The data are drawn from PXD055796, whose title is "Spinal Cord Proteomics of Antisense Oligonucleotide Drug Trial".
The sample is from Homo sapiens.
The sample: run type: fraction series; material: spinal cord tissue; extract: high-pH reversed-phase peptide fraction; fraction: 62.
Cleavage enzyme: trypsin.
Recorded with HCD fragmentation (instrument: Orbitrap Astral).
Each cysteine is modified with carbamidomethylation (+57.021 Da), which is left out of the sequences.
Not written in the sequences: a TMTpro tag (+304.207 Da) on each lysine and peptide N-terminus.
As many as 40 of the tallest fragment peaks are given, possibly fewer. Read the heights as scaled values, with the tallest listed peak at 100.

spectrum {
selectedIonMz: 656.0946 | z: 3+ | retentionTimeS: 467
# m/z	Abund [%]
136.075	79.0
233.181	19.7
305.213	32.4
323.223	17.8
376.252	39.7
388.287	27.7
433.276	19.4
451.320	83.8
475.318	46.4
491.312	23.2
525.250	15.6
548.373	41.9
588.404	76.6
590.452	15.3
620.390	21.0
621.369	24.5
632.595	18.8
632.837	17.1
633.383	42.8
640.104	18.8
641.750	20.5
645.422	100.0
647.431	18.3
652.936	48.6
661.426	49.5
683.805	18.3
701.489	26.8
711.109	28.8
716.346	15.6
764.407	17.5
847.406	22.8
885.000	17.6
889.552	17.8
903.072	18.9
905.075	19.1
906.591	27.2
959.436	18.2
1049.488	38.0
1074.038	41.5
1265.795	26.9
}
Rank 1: AVLIGMKPPK
Probability: 99%
Could also be: none close
PTMs: only the fixed ones
Theoretical neutral mass: 1965.2631 Da
Error: -0.6 ppm
Protein: La-related protein 6 (LARP6, Q9BRS8)
Organism: Homo sapiens
Order not fixed by the main ion series: G5-M6
Peak annotations: cleaved tag = 305.21, b1 = 376.25, y1 = 451.32, b2 = 475.32, y2 = 548.37, b3 = 588.40, int GMK = 621.37, y3 = 645.42, b7++ = 661.43, b4 = 701.49, b6 = 889.55, y6 = 1265.80